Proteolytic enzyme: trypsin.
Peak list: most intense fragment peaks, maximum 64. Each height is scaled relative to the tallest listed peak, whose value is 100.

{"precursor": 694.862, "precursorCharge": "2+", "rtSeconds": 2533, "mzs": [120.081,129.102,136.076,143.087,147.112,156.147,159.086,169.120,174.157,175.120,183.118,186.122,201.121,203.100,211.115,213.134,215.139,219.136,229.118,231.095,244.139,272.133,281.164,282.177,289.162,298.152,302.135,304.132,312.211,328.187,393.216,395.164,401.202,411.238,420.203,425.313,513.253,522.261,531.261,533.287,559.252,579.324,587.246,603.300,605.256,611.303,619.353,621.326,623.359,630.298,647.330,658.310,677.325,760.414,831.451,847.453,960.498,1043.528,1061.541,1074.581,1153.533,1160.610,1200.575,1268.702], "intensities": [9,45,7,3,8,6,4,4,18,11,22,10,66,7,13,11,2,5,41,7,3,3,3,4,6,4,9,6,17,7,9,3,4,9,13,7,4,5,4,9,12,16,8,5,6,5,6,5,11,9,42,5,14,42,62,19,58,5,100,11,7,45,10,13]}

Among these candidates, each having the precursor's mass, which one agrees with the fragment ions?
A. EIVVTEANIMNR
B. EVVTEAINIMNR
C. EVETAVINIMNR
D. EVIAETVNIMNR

Answer: B
Matches (b and y ions) = 5 for A, 12 for B, 8 for C and 8 for D.

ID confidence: near certain, 99%
Assigned peaks:
1061.541,y9
201.121,a2
831.451,y7
960.498,y8
1160.610,y10
647.330,y5
760.414,y6
229.118,b2
420.203,y3
175.120,y1
302.135,internal-TEA
533.287,y4
630.298,y5-17
231.095,internal-TE
328.187,b3
289.162,y2
1043.528,y9-18
611.303,b6-18
401.202,internal-VTEA
272.133,y2-17